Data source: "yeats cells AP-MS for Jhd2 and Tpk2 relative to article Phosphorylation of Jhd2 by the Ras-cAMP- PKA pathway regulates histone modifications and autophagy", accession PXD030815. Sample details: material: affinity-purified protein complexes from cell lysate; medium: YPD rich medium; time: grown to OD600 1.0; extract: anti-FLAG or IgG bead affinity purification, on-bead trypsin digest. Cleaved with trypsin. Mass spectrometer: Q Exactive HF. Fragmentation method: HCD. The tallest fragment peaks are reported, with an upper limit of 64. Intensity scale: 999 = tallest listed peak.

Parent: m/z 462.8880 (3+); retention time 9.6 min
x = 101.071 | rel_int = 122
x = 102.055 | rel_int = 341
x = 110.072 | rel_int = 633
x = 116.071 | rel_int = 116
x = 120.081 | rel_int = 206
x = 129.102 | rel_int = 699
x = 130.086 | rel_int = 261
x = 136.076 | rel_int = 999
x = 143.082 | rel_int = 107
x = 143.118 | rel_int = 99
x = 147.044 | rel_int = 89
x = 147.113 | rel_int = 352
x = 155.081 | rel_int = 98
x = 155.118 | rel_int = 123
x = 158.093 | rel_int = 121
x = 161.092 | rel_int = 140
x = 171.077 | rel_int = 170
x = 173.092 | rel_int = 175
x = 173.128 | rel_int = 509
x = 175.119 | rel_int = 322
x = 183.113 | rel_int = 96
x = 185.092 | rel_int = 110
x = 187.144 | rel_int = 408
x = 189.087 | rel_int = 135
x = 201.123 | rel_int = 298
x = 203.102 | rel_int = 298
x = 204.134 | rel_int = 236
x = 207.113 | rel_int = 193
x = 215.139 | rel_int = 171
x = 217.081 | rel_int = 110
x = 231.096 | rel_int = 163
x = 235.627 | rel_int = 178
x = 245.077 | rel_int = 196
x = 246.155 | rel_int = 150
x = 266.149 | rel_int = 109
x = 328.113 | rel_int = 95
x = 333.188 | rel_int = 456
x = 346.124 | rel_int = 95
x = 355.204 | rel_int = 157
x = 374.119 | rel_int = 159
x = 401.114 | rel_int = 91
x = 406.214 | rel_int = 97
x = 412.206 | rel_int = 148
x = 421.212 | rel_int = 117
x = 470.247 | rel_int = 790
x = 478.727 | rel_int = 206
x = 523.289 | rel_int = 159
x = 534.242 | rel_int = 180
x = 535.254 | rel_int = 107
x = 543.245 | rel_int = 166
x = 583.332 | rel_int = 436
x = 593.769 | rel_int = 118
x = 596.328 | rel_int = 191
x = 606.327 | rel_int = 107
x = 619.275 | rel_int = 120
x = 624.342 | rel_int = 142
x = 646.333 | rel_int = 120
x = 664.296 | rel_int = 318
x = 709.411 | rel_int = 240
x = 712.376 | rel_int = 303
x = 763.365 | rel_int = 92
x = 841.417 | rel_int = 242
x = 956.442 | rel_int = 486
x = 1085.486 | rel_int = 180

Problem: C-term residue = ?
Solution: Arginine, i.e. R.

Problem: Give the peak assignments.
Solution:
175.119,y_1
246.155,y_2
333.188,y_3
470.247,y_4
235.627,y_4^2
583.332,y_5
712.376,y_6
841.417,y_7
421.212,y_7^2
956.442,y_8
478.727,y_8^2
1085.486,y_9
543.245,y_9^2
593.769,y_10^2
201.123,b_2
158.093,y_1-NH3
412.206,y_7-H2O^2
534.242,y_9-H2O^2
183.113,b_2-H2O
173.128,a_2
161.092,internal ST-CO
171.077,internal ST-H2O
189.087,internal ST
203.102,internal TE-CO
217.081,internal ED-CO
231.096,internal TE
245.077,internal ED
328.113,internal TED-H2O
346.124,internal TED
374.119,internal EDE
102.055,immonium E
110.072,immonium H

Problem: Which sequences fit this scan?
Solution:
- LSTEDEEIHSAR | 99%
Probable co-eluting peptide: KEPPATVEEC[Carbamidomethyl]VK (3+, m/z 462.90): y_1 147.113, y_3 406.214, b_5 523.289, y_4 535.254, y_5 664.296, y_6 763.365